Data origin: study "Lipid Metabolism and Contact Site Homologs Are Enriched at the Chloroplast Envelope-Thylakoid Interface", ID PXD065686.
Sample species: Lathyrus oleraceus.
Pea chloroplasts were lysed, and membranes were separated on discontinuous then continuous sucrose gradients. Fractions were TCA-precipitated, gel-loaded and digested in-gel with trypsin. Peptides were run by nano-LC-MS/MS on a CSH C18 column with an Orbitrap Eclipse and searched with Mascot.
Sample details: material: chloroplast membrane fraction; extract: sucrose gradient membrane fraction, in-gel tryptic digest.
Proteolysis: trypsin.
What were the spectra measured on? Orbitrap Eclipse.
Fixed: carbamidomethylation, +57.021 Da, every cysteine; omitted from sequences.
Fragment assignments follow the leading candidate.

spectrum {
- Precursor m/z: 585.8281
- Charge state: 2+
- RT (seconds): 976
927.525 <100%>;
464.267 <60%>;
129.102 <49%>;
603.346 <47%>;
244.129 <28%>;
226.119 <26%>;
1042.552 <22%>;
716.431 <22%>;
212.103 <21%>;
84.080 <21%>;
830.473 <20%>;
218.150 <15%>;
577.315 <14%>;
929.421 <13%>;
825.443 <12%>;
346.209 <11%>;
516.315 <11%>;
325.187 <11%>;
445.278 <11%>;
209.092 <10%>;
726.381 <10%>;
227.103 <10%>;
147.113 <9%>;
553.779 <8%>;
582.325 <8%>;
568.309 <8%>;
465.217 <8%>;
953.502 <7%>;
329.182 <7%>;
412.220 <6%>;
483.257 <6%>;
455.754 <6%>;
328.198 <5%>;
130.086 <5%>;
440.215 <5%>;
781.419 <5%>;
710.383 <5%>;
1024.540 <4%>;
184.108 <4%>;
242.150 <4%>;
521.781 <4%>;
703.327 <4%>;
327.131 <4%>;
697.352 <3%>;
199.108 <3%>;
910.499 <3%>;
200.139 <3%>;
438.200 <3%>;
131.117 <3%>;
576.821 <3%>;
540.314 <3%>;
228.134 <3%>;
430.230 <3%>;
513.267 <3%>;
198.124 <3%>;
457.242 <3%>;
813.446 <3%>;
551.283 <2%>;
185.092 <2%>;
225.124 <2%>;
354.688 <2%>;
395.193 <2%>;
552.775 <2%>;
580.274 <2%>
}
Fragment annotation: 147.11 = y1+ +K | 218.15 = y2+ +A | 346.21 = y3+ +Q | 445.28 = y4+ +V | 516.32 = y5+ +A | 603.35 = y6+ +S | 716.43 = y7+ +I | 830.47 = y8+ +N | 927.53 = y9+ +P | 464.27 = y9++ | 1042.55 = y10+ +D | 521.78 = y10++ | 244.13 = b2+ +KD | 568.31 = b5+ +PNI | 726.38 = b7+ +SA | 825.44 = b8+ +V | 953.50 = b9+ +Q | 1024.54 = b10+ +A | 129.10 = y1-H2O+ | 130.09 = y1-NH3+ | 200.14 = y2-H2O+ | 328.20 = y3-H2O+ | 329.18 = y3-NH3+ | 813.45 = y8-NH3+ | 910.50 = y9-NH3+ | 455.75 = y9-NH3++ | 513.27 = y10-NH3++ | 226.12 = b2-H2O+ | 227.10 = b2-NH3+ | 438.20 = b4-NH3+ | 551.28 = b5-NH3+ | 354.69 = b7-H2O++ | 540.31 = a5+ | 576.82 = prec-H2O++ | 577.32 = prec-NH3++ | 184.11 = internal-PN-CO | 212.10 = internal-PN | 228.13 = internal-NI | 325.19 = internal-PNI | 327.13 = internal-DPN | 412.22 = internal-PNIS | 440.22 = internal-DPNI | 483.26 = internal-PNISA | 582.33 = internal-PNISAV | 84.08 = immonium K-NH3
Suggested sequence: KDPNISAVQAK
Match confidence: near certain
Not ruled out: none
Modifications: none
Precursor mass error: +1.0 ppm
Explained intensity: 88%
Protein's organism: Pisum sativum
Order not shown by the fragments: none